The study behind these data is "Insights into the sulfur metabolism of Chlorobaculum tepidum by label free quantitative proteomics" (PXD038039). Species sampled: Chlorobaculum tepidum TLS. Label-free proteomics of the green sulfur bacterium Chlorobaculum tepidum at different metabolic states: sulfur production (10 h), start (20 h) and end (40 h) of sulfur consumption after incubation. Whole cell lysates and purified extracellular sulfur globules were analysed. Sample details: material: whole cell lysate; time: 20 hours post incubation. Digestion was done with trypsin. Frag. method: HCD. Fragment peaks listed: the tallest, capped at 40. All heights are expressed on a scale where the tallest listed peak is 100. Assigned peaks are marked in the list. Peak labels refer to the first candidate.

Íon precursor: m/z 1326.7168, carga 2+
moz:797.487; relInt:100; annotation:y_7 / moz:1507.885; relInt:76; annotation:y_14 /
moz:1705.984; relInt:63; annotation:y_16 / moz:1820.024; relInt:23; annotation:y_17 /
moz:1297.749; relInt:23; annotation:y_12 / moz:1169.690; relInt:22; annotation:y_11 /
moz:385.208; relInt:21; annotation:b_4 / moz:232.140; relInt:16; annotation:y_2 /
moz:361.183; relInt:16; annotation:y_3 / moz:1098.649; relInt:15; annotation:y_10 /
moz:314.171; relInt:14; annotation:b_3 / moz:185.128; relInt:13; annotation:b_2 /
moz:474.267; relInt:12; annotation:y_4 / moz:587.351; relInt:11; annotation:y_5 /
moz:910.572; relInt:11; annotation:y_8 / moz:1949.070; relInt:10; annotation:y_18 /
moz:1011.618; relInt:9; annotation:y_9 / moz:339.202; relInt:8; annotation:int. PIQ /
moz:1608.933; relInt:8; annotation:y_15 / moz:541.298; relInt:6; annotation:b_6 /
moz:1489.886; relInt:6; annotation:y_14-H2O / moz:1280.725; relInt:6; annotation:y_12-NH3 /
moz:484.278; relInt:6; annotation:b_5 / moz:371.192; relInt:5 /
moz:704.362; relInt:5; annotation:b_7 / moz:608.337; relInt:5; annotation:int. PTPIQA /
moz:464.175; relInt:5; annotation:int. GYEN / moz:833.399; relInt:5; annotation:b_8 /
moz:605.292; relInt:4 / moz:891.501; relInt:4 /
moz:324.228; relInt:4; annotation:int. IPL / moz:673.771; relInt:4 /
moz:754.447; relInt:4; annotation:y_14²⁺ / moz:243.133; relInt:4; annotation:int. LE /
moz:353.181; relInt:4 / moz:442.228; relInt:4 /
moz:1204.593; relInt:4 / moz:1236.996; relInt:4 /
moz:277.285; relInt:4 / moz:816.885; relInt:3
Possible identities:
#1 ALEAVGYENPTPIQASTIPLLLEGR, very high
Modifications: none
Molecular formula: C119H194N30O38
Theoretical neutral mass: 2651.4170 Da
Precursor error: +0.8 ppm
Explained intensity: 93%
Cleavages seen: 20 of 24
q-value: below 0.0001
From protein: ATP-dependent RNA helicase DeaD (deaD-1, Q8KET5)
Position in protein: 41-65
Taxon: Chlorobaculum tepidum
Neutral mass: 2651.419 Da